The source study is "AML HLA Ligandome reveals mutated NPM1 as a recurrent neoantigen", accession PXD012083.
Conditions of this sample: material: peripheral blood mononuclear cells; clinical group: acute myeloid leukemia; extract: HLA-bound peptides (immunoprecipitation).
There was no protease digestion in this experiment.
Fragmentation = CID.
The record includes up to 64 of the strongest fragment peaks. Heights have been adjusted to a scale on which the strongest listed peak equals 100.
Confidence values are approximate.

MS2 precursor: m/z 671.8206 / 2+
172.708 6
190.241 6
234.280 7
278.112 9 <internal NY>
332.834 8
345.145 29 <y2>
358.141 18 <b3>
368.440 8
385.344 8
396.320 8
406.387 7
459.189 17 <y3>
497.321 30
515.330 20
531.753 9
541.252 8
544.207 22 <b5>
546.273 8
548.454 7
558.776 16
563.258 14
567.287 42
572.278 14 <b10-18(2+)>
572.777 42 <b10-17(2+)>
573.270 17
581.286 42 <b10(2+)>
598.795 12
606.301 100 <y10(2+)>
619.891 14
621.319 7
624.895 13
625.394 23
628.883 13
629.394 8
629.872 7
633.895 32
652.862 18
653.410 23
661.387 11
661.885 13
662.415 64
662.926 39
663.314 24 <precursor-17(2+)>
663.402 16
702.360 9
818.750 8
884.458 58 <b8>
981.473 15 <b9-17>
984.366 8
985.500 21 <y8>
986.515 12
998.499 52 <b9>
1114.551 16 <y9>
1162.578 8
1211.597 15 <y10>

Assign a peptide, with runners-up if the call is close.
MPEGEKLVNYY (0.99)

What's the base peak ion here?
m/z 606.301 corresponds to y10(2+), i.e. the last 10 residues (PEGEKLVNYY), charge 2+.

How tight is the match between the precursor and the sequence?
The mass error is -0.6 ppm, as the calculated m/z is 671.8210.